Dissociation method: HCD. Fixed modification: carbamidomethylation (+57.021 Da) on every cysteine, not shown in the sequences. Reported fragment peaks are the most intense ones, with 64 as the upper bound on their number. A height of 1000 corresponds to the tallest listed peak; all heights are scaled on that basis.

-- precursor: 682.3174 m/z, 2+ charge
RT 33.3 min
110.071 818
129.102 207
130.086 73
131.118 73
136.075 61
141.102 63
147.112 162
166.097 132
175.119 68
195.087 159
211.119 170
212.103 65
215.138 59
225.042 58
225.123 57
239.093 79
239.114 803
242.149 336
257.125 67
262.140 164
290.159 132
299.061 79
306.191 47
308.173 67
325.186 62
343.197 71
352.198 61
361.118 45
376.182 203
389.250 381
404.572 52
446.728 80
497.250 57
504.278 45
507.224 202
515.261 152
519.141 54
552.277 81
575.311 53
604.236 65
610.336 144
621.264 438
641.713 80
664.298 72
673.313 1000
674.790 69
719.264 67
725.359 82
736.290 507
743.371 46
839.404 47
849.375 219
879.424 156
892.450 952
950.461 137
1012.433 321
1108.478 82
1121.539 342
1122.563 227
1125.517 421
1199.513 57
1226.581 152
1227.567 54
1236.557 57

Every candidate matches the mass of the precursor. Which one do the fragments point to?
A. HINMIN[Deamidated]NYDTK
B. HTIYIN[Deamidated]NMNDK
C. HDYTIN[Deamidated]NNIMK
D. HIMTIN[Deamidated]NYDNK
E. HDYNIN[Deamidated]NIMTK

Best fit: B

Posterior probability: 99%
Explained peaks: 147.112 = y1; 262.140 = y2; 376.182 = y3; 507.224 = y4; 621.264 = y5; 736.290 = y6; 849.375 = y7; 1012.433 = y8; 1125.517 = y9; 1226.581 = y10; 239.114 = b2; 352.198 = b3; 515.261 = b4; 743.371 = b6; 129.102 = y1-H2O; 130.086 = y1-NH3; 604.236 = y5-NH3; 719.264 = y6-NH3; 497.250 = b4-H2O; 610.336 = b5-H2O; 725.359 = b6-H2O; 839.404 = b7-H2O; 1199.513 = b10-H2O; 211.119 = a2; 673.313 = p-H2O++; 215.138 = TI internal; 361.118 = N[Deamidated]NM internal; 110.071 = immonium H; 136.075 = immonium Y